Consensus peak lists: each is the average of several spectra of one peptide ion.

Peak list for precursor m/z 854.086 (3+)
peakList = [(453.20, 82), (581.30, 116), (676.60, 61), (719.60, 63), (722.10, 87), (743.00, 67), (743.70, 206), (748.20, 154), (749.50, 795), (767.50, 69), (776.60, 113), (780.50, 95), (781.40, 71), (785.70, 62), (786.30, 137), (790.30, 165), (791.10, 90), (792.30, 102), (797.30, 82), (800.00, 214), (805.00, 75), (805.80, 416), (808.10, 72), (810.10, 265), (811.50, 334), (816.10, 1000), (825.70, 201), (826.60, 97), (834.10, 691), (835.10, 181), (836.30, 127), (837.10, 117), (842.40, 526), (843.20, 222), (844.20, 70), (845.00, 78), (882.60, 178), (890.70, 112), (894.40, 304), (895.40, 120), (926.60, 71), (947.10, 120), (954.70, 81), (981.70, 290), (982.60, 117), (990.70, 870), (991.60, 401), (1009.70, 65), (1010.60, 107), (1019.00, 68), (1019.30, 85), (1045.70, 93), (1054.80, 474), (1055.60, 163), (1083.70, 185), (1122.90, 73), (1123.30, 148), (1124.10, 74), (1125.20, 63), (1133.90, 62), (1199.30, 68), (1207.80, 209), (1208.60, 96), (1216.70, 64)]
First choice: DAEHKSEIAHRYNDLKEETFK
Estimated confidence: 0.99
Close rivals: -
Modified residues: none
Monoisotopic mass: 2559.2354 Da
Share of listed intensity explained: 49%
Cleavages seen: 18 of 20
Protein: Albumin (ALB, P19121)
Residues: 27-47
Species: Gallus gallus
Ions assigned: 453.20 (b4); 581.30 (b5); 719.60 (b12(2+)); 722.10 (y11(2+)); 767.50 (b13-H2O(2+)); 776.60 (b13(2+)); 790.30 (y12(2+)); 792.30 (y19(3+)); 797.30 (b7); 805.80 (b20(3+)); 816.10 (y20(3+)); 834.10 (b14(2+)); 882.60 (y14(2+)); 890.70 (b15(2+)); 894.40 (y7); 895.40 (y7 iso1); 947.10 (y15(2+)); 954.70 (b16(2+)); 990.70 (y16(2+)); 1019.30 (b17(2+)); 1054.80 (y17(2+)); 1083.70 (b18(2+)); 1122.90 (y18(2+)); 1133.90 (b19(2+)); 1207.80 (b20(2+))

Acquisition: Organism(s): Gallus gallus. Fragmentation used: CID. Fragment tolerance: 0.5 m/z.